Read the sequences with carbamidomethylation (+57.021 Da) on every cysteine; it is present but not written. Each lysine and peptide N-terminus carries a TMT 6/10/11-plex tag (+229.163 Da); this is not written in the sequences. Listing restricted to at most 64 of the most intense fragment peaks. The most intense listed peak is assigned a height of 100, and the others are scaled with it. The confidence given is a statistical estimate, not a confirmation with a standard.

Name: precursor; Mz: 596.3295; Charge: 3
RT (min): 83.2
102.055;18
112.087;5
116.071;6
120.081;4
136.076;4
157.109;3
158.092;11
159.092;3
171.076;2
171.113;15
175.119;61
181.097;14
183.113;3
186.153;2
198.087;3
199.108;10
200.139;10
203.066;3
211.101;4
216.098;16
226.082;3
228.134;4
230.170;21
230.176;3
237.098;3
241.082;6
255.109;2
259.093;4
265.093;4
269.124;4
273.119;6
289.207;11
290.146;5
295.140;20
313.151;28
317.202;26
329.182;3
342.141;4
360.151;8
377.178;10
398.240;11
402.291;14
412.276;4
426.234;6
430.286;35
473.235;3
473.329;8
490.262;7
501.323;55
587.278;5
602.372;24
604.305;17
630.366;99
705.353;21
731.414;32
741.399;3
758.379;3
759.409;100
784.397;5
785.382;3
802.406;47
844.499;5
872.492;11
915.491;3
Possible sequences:
1. SLAEELLPTNISDR: 99%
Elemental formula: C74[13C]4H132N19[15N]O27
Calculated monoisotopic mass: 1785.9675 Da
Protein match: Sister chromatid cohesion protein DCC1 (Dmel\CG11788, Q4V3Z5)
Residues: 359-372
Organism: Drosophila melanogaster
Precursor neutral mass: 1785.967 Da
Fragment assignments:
102.055;18 imm. E
112.087;5 imm. R-NH3
116.071;6 unknown
120.081;4 unknown
136.076;4 unknown
157.109;3 y1-H2O
158.092;11 y1-NH3
159.092;3 unknown
171.076;2 unknown
171.113;15 PT-CO internal
175.119;61 y1
181.097;14 PT-H2O internal
183.113;3 unknown
186.153;2 unknown
198.087;3 TN-H2O internal
199.108;10 PT internal
200.139;10 NI-CO internal
203.066;3 SD internal
211.101;4 unknown
216.098;16 TN internal
226.082;3 unknown
228.134;4 NI internal
230.170;21 tag ion
230.176;3 unknown
237.098;3 unknown
241.082;6 EE-H2O internal
255.109;2 unknown
259.093;4 EE internal
265.093;4 unknown
269.124;4 unknown
273.119;6 y2-NH3
289.207;11 a1
290.146;5 y2
295.140;20 PTN-H2O internal
313.151;28 PTN internal
317.202;26 b1
329.182;3 TNI internal
342.141;4 unknown
360.151;8 y3-NH3
377.178;10 y3
398.240;11 unknown
402.291;14 a2
412.276;4 b2-H2O
426.234;6 LPTN internal
430.286;35 b2
473.235;3 y4-NH3
473.329;8 a3
490.262;7 y4
501.323;55 b3
587.278;5 y5-NH3
602.372;24 a4
604.305;17 y5
630.366;99 b4
705.353;21 y6
731.414;32 a5
741.399;3 b5-H2O
758.379;3 unknown
759.409;100 b5
784.397;5 y7-H2O
785.382;3 y7-NH3
802.406;47 y7
844.499;5 a6
872.492;11 b6
915.491;3 y8

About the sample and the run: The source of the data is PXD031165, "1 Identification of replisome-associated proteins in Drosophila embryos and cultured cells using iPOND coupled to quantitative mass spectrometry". Sample origin: Drosophila melanogaster. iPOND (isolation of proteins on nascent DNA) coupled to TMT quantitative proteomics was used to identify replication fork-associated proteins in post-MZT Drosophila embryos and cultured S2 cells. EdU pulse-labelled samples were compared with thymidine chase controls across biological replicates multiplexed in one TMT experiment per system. Recorded for this sample: material: whole embryos; time: 3-5 h after egg laying (post-MZT); extract: iPOND streptavidin pull-down of EdU-labelled nascent chromatin; multiplexed conditions: EdU pulse and thymidine chase replicates. For digestion, trypsin was used. Note that fragmentation was by HCD.